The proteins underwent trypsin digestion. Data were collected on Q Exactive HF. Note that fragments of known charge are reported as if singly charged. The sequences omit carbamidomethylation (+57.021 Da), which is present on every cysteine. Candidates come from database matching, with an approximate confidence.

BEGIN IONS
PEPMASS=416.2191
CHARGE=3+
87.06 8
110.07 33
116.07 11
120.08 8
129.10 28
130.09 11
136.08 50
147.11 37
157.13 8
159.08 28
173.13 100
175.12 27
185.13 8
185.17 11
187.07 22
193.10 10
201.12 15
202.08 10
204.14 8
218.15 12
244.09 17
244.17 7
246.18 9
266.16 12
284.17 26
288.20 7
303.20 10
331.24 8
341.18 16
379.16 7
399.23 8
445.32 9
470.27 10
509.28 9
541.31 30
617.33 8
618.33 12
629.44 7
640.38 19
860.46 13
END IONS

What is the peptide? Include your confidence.
SIDAGYVASVHK
Est. probability: 0.99
Competing matches: none

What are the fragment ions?
Imm-H 110.07 | y1-H2O 129.10 | y1-NH3 130.09 | Imm-Y 136.08 | y1 147.11 | int(AS) 159.08 | a2 173.13 | int(DA) 187.07 | b2 201.12 | int(DAG) 244.09 | y2-H2O 266.16 | y2 284.17 | y4 470.27 | y5 541.31 | y6 640.38 | y8 860.46

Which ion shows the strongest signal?
You are looking at a2 at m/z 173.13, which corresponds to the first 2 residues (SI), charge 1+, minus CO.

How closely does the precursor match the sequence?
The calculated m/z equals 416.2191; accordingly, the error equals +0.1 ppm.